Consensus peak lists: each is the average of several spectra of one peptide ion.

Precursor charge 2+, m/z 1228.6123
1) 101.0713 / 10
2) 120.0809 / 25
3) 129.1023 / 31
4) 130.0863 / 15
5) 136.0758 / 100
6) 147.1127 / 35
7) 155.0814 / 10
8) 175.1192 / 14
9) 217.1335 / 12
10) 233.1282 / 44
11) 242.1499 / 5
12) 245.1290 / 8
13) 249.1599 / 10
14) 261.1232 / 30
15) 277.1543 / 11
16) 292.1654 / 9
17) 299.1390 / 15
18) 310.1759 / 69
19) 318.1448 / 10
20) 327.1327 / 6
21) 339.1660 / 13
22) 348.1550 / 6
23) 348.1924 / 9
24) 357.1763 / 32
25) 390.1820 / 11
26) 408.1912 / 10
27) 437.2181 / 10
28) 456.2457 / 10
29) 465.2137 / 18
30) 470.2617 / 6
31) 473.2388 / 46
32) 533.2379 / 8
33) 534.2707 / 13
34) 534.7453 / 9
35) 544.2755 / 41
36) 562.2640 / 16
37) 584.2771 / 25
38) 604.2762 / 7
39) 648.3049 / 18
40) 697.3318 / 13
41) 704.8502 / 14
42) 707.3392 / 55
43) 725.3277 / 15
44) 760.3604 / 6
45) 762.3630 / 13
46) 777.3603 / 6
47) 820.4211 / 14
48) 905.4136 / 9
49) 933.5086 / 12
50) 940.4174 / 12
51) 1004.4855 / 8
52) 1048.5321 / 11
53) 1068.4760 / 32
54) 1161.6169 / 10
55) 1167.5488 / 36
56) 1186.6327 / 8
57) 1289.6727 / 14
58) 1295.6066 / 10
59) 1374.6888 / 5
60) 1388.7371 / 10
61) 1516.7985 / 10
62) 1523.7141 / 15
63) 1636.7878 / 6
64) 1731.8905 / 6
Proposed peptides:
1. PYFGPYSQQVQLDLIYAYYK, low, 40%
2. YPFGPYSQQVQLDLIYAYYK, very low, 35%
3. anything else, very low, 25%
These differ by one swap of neighbours.
Annotation under the best match:
Imm-Y	136.0758
y2	310.1759
y5	707.3392
y3	473.2388
a2	233.1282
y4	544.2755
b10	1167.5488
y1	147.1127
int QLD	357.1763
b9	1068.4760
y1-H2O	129.1023
b2	261.1232
Imm-F	120.0809
b4	465.2137
b5	562.2640
y1-NH3	130.0863
b6	725.3277
b13	1523.7141
int YY-CO	299.1390
y10	1289.6727
y6	820.4211
a6	697.3318
a5	534.2707
b8	940.4174
y7	933.5086
b3-H2O	390.1820
y8	1048.5321
int IY	277.1543
int IY-CO	249.1599
int GP	155.0814
y12	1516.7985
b3	408.1912
b11	1295.6066
int VQLD	456.2457
y9	1161.6169
int GPY	318.1448
a4	437.2181
y11	1388.7371
Imm-Q	101.0713
int IYA	348.1924
y2-H2O	292.1654
int PYSQQ	604.2762
b14	1636.7878
int QLDL	470.2617
int PYS	348.1550
int YY	327.1327
y14	1731.8905
int QL	242.1499

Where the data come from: The sample was taken from Escherichia coli. Dissociation method: HCD.